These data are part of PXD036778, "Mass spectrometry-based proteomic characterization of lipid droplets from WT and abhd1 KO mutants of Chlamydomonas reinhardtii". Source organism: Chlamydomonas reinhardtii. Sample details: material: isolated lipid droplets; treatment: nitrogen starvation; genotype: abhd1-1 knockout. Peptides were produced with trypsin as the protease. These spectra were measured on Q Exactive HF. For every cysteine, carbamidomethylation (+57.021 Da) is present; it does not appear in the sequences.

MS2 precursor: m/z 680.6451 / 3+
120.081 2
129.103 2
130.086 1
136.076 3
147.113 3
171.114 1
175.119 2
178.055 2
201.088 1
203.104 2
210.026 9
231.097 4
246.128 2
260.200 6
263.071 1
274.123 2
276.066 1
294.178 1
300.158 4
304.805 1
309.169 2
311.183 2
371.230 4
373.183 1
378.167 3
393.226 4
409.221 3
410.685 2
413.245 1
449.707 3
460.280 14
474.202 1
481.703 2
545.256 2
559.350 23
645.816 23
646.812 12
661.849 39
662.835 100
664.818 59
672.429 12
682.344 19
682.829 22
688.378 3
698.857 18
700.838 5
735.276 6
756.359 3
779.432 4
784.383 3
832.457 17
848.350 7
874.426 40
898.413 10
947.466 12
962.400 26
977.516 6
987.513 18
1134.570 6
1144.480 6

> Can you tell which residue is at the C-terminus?
Lysine [K].

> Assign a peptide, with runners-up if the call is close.
M(+15.99)DNSRDLNMDCIVAEIK (near certain)

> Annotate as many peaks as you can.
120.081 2 unassigned
129.103 2 y1-H2O
130.086 1 y1-NH3
136.076 3 unassigned
147.113 3 y1
171.114 1 unassigned
175.119 2 unassigned
178.055 2 unassigned
201.088 1 unassigned
203.104 2 unassigned
210.026 9 unassigned
231.097 4 unassigned
246.128 2 unassigned
260.200 6 y2
263.071 1 b2
274.123 2 unassigned
276.066 1 unassigned
294.178 1 unassigned
300.158 4 VAE internal
304.805 1 unassigned
309.169 2 unassigned
311.183 2 unassigned
371.230 4 y3-H2O
373.183 1 unassigned
378.167 3 unassigned
393.226 4 unassigned
409.221 3 unassigned
410.685 2 unassigned
413.245 1 unassigned
449.707 3 unassigned
460.280 14 y4
474.202 1 DLNM internal
481.703 2 b8 2+
545.256 2 unassigned
559.350 23 y5
645.816 23 unassigned
646.812 12 unassigned
661.849 39 unassigned
662.835 100 unassigned
664.818 59 unassigned
672.429 12 y6
682.344 19 unassigned
682.829 22 unassigned
688.378 3 unassigned
698.857 18 unassigned
700.838 5 unassigned
735.276 6 b6
756.359 3 unassigned
779.432 4 unassigned
784.383 3 unassigned
832.457 17 y7
848.350 7 b7
874.426 40 unassigned
898.413 10 unassigned
947.466 12 unassigned
962.400 26 b8
977.516 6 unassigned
987.513 18 unassigned
1134.570 6 unassigned
1144.480 6 b10-CH4SO

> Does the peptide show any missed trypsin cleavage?
Missed after R5; count 1.

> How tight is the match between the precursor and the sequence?
The mass error is +0.6 ppm, as the calculated m/z is 680.6447.